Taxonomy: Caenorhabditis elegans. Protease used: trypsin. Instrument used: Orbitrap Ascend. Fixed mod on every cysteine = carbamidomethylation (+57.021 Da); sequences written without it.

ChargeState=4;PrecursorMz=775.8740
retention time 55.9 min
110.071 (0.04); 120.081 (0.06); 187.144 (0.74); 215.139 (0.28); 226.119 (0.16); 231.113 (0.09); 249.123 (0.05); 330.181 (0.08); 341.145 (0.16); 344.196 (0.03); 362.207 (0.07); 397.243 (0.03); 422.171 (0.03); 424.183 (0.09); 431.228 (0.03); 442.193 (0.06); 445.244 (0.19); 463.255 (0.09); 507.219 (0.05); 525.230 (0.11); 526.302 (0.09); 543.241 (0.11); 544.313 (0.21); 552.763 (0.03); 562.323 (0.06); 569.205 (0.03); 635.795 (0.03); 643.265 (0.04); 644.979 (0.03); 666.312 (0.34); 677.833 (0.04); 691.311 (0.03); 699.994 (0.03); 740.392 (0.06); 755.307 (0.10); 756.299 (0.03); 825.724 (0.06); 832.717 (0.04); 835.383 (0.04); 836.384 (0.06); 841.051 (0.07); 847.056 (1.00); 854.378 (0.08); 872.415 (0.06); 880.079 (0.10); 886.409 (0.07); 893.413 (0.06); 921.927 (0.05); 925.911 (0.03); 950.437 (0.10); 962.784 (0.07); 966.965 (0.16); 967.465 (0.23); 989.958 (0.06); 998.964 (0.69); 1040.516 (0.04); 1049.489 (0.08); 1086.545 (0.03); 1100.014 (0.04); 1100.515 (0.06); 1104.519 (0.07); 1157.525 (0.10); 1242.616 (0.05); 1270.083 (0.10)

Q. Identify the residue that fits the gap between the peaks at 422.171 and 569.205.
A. Delta = 147.034; match: methionine (M) with oxidation (residue mass 147.035).

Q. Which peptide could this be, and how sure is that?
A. TIFTVPQDTTPGATSNDLHHLVSVM[Oxidation]CDK (0.99)

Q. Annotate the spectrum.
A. 422.171 = y3; 569.205 = y4; 755.307 = y6; 854.378 = y7; 967.465 = y8; 1104.519 = y9; 552.763 = y9²⁺; 677.833 = y11²⁺; 886.409 = y15²⁺; 921.927 = y16²⁺; 950.437 = y17²⁺; 998.964 = y18²⁺; 666.312 = y18³⁺; 1049.489 = y19²⁺; 699.994 = y19³⁺; 1100.014 = y20²⁺; 1157.525 = y21²⁺; 1270.083 = y23²⁺; 847.056 = y23³⁺; 880.079 = y24³⁺; 962.784 = y26³⁺; 215.139 = b2; 362.207 = b3; 463.255 = b4; 562.323 = b5; 691.311 = y6-CH4SO; 1040.516 = y9-CH4SO; 966.965 = y18-CH4SO²⁺; 989.958 = y18-H2O²⁺; 344.196 = b3-H2O; 445.244 = b4-H2O; 544.313 = b5-H2O; 1086.545 = b10-H2O; 187.144 = a2; 226.119 = internal-PQ; 231.113 = internal-FT-H2O; 249.123 = internal-FT; 341.145 = internal-PQD; 442.193 = internal-PQDT; 543.241 = internal-PQDTT; 110.071 = Imm-H; 120.081 = Imm-F; 1100.515 = y20²⁺+i

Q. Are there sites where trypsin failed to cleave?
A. No, none.

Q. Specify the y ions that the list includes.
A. y3, y4, y6, y7, y8, y9, y11, y15, y16, y17, y18, y19, y20, y21, y23, y24 and y26.

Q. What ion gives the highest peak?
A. At m/z 847.056: y23³⁺, corresponding to the last 23 residues (PQDTTPGATSNDLHHLVSVMCDK), charge 3+.